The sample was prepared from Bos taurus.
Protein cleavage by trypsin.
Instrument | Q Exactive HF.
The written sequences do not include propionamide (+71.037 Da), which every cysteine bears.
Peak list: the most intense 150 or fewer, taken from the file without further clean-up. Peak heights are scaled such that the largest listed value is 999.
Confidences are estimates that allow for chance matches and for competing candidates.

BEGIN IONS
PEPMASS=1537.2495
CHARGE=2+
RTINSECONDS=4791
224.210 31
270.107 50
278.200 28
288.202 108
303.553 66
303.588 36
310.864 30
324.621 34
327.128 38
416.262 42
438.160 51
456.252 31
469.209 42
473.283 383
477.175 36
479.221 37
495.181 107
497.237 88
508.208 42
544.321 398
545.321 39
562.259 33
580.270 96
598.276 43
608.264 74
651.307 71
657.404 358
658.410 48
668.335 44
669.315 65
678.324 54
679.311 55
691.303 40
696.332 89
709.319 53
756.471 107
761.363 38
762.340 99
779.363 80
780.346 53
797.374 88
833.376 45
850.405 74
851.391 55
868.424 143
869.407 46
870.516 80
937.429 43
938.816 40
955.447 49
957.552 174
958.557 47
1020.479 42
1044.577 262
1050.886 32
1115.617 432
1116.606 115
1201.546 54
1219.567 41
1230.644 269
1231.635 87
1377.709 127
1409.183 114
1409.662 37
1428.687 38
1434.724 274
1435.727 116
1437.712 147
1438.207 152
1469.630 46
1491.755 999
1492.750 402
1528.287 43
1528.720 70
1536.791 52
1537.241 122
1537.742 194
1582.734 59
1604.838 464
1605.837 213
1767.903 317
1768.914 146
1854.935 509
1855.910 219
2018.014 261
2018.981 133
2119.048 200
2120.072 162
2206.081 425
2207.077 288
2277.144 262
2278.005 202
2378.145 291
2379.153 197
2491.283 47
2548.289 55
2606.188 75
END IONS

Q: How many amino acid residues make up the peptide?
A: Residue count: 31.

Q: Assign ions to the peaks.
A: y2 +LR = 288.202; y3 +Q = 416.262; y4 +G = 473.283; y5 +A = 544.321; y6 +L = 657.404; y7 +V = 756.471; y8 +N = 870.516; y9 +S = 957.552; y10 +S = 1044.577; y11 +A = 1115.617; y12 +D = 1230.644; y13 +F = 1377.709; y14 +G = 1434.724; y15 +G = 1491.755; y16 +L = 1604.838; y17 +Y = 1767.903; y18 +S = 1854.935; y19 +Y = 2018.014; y20 +T = 2119.048; y21 +S = 2206.081; y22 +A = 2277.144; y23 +T = 2378.145; y24 +L = 2491.283; y25 +G = 2548.289; y28++ +PDG = 1409.183; y29++ +G = 1437.712; b5 = 469.209; b8 +GGL = 696.332; b9 +T = 797.374; b10 +A = 868.424; b11 +S = 955.447; b13 +TY = 1219.567; b16 +SYL = 1582.734; y4-NH3 = 456.252; y29-H2O++ = 1428.687; b6-H2O = 508.208; b8-H2O = 678.324; b8-NH3 = 679.311; b9-H2O = 779.363; b9-NH3 = 780.346; b10-H2O = 850.405; b10-NH3 = 851.391; b11-H2O = 937.429; b13-H2O = 1201.546; a8 = 668.335; precursor-NH3++ = 1528.720; precursor++ = 1537.241; internal-GPD = 270.107; internal-GPDG = 327.128; y5 iso1 = 545.321; y6 iso1 = 658.410; y9 iso1 = 958.557; y14 iso1 = 1435.727; y29++ iso1 = 1438.207; y15 iso1 = 1492.750; precursor++ iso1 = 1537.742; y16 iso1 = 1605.837; y17 iso1 = 1768.914; y21 iso1 = 2207.077; y23 iso1 = 2379.153

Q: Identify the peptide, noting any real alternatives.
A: AQGPDGGLTASTYSYLGGFDASSNVLAGQLR (confident)

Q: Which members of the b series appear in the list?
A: b5, b8, b9, b10, b11, b13 and b16.

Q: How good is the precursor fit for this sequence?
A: That is an error of +1.8 ppm, since the calculated m/z is 1537.2467.

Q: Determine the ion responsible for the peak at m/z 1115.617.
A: Ion y11 is the peak at m/z 1115.617: the last 11 residues (ASSNVLAGQLR), charge 1+.

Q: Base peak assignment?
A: m/z 1491.755 represents y15, namely the last 15 residues (GGFDASSNVLAGQLR), charge 1+.